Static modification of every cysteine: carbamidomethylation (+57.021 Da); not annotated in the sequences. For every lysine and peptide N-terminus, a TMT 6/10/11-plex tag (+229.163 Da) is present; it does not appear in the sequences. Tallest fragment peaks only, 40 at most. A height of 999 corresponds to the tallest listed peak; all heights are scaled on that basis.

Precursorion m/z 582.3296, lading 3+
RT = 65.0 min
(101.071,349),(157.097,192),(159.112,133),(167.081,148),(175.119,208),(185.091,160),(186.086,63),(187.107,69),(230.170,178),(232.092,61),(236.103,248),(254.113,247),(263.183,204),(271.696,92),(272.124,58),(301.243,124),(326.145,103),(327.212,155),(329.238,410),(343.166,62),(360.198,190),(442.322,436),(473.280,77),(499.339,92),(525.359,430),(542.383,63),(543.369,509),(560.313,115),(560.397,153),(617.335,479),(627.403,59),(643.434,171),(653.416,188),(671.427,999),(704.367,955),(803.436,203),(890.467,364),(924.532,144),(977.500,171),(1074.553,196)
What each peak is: 671.427 [b4], 704.367 [y7], 543.369 [b3], 617.335 [y6], 442.322 [b2], 525.359 [b3-H2O], 329.238 [b1], 890.467 [y9], 101.071 [Q immonium], 254.113 [PSS-H2O internal], 175.119 [y1], 803.436 [y8], 1074.553 [y11], 157.097 [PS-CO internal], 360.198 [y3], 653.416 [b4-H2O], 230.170 [whole tag], 977.500 [y10], 643.434 [a4], 185.091 [PS internal], 167.081 [PS-H2O internal], 924.532 [b7-H2O], 159.112 [SV-CO internal], 301.243 [a1], 560.313 [y5], 473.280 [y4], 187.107 [SV internal], 186.086 [GQ internal], 232.092 [SGS internal], 272.124 [PSS internal]
Call: VLTQPSSVSGSLGQR
Probability correct: 99%
Modifications: only the fixed ones
Calculated monoisotopic mass: 1743.9682 Da
Precursor mass error: -0.7 ppm
Share of listed intensity explained: 87%
Bonds covered: 13 of 14
Peptide ends: one end was not made by the enzyme
Stretches of unproven order: G13-Q14

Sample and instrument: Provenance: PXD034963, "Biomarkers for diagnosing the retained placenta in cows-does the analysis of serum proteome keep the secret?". Sample from Bos taurus. Conditions of this sample: material: serum; time: 12-24 h after calving; mixed groups: retained placenta and physiologic puerperium samples plus pooled internal standard. The enzyme used for digestion was trypsin. Spectra from Q Exactive.